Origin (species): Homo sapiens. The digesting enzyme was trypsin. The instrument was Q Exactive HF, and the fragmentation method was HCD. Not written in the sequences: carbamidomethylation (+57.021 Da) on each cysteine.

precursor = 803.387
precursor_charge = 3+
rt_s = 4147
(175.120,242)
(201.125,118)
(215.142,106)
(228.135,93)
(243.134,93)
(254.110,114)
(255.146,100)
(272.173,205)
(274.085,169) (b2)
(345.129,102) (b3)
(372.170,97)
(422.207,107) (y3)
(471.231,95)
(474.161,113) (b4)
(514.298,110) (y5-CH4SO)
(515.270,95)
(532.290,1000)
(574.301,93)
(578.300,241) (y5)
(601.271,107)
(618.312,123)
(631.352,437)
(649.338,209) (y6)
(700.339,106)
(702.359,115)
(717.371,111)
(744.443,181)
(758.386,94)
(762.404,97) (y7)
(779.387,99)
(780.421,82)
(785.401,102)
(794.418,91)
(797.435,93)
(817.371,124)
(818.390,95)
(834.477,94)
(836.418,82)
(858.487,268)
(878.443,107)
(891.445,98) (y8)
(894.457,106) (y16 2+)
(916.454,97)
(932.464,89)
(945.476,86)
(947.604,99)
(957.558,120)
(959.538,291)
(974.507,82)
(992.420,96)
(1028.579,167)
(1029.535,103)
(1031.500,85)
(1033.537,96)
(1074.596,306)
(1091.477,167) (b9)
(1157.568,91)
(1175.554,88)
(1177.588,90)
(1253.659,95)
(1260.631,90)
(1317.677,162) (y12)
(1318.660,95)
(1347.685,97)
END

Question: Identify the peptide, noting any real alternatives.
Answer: [Acetyl]-ACAEFSFHVPSLEELAGVM[Oxidation]QK
Confidence: 0.99
Likely co-fragmented peptide: FDGALNVDLTEFQTNLVPYPR (3+, m/z 803.75): 175.120: y1, 272.173: y2, 532.290: y4, 744.443: y6, 858.487: y7, 945.476: b9, 959.538: y8